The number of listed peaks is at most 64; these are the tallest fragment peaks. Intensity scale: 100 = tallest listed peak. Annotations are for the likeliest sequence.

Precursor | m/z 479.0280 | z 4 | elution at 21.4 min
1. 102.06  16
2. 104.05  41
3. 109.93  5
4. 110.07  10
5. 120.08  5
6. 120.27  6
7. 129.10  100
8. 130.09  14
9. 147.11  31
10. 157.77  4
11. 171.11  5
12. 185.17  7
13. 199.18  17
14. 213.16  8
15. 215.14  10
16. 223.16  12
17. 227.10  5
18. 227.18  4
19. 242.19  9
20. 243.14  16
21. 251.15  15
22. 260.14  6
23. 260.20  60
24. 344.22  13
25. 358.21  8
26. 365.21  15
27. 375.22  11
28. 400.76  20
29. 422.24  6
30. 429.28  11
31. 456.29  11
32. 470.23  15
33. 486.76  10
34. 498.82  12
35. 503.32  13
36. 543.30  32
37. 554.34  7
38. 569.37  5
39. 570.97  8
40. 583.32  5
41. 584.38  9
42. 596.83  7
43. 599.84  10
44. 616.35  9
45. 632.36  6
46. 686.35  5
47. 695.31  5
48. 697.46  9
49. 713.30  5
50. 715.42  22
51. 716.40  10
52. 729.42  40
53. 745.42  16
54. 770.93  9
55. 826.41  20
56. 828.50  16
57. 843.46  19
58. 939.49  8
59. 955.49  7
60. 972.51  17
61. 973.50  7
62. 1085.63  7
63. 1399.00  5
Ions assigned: 147.11 y1, 260.20 y2, 375.22 y3, 503.32 y4, 632.36 y5, 729.42 y6, 365.21 y6^2+, 843.46 y7, 422.24 y7^2+, 972.51 y8, 486.76 y8^2+, 543.30 y9^2+, 599.84 y10^2+, 770.93 y13^2+, 260.14 b2, 616.35 b5, 715.42 b6, 358.21 b6^2+, 828.50 b7, 129.10 y1-18, 130.09 y1-17, 242.19 y2-18, 185.17 internal VI-28, 199.18 internal II-28, 213.16 internal VI, 215.14 internal IE-28, 227.10 internal PE, 227.18 internal II, 243.14 internal IE, 102.06 immonium E, 104.05 immonium M
Likeliest peptide: MKIKDVIIENPEKDLK, high
Modified residues: none; Monoisotopic mass: 1912.0703 Da; Share of listed intensity explained: 67%; Cleavages seen: 13 of 15; Protein match: Cytochrome-c3 hydrogenase, gamma subunit (DEACI_4123, A0A8S0X7G8); Protein positions: 22-37; Taxon: Acididesulfobacillus acetoxydans

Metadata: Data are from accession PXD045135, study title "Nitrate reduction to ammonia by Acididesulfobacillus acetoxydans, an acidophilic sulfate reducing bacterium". Derived from Acididesulfobacillus acetoxydans. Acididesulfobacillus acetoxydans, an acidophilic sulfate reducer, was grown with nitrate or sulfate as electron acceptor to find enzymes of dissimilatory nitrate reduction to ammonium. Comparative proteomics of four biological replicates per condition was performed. Peptides were generated by digestion with trypsin. Recorded with HCD fragmentation (instrument: Orbitrap Exploris 480).